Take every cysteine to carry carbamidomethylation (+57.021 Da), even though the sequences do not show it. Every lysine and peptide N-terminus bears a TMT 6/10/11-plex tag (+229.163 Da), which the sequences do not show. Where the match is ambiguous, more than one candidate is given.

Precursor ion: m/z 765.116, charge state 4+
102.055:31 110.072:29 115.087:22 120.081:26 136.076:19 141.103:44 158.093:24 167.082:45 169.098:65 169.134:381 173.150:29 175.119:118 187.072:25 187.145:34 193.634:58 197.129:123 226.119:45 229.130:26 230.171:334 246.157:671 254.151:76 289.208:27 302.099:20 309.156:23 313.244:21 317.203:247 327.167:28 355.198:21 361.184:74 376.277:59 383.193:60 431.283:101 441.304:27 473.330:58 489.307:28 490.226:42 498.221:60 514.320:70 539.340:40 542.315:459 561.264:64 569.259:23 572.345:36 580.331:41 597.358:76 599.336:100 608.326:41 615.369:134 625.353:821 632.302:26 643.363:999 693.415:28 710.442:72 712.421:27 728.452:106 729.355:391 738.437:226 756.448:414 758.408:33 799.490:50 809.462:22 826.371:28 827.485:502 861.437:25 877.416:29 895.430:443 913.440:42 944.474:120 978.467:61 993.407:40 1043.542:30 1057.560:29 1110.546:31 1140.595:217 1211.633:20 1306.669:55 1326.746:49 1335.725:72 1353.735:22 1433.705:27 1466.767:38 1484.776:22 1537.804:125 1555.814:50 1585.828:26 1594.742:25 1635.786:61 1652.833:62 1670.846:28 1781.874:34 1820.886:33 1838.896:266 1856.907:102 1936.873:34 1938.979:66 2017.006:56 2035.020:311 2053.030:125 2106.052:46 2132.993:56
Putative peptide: SPQTLAPVGEDAMKT(+79.97)PS(+79.97)PAAEDAR, probability 99%
PTMs: phosphorylation on T15 and phosphorylation on S17
Chemical formula: C118[13C]8H209N31[15N]2O48P2S
Share of listed intensity explained: 69%
Bonds covered: 13 of 23
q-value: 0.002
Protein match: Symplekin (SYMPK, Q92797)
Residues: 1243-1266
Protein's organism: Homo sapiens
Neutral mass: 3056.435 Da
Explained peaks:
102.055 imm(E)
141.103 AP-CO internal
158.093 y1-NH3+
169.098 AP internal
169.134 PV-CO internal
175.119 y1+
187.072 GE internal
197.129 PV internal
226.119 PQ internal
229.130 y2-NH3+
230.171 tag ion
246.157 y2+
254.151 PVG internal
289.208 a1+
302.099 GED internal
309.156 PQT-H2O internal
317.203 b1+
327.167 PQT internal
361.184 y3+
383.193 PVGE internal
489.307 MK internal
490.226 y4+
498.221 PVGED internal
514.320 a3+
542.315 b3+
561.264 y5+
569.259 PVGEDA internal
615.369 a4+
625.353 b4-H2O+
632.302 y6+
643.363 b4+
728.452 a5+
729.355 y7+
738.437 b5-H2O+
756.448 b5+
799.490 a6+
827.485 b6+
895.430 y9-H3PO4+
993.407 y9+
1433.705 y11-H3PO4+
1635.786 y13-H3PO4+
1936.873 y16-H3PO4+
2132.993 y18-H3PO4+

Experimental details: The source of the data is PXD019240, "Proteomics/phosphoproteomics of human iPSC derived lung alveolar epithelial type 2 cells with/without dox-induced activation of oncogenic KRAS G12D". Species of origin: Homo sapiens. Recorded for this sample: strain: iPSC line with NKX2-1 GFP and SFTPC tdTomato reporters; material: iPSC-derived alveolar epithelial type 2 cells; genotype: doxycycline-inducible KRAS G12D in AAVS1; extract: phosphopeptide enrichment; tmt mix: doxycycline vs vehicle. The digesting enzyme was trypsin. These spectra were measured on Q Exactive HF-X. Fragment m/z values are singly charged equivalents where a charge could be assigned, and as recorded otherwise.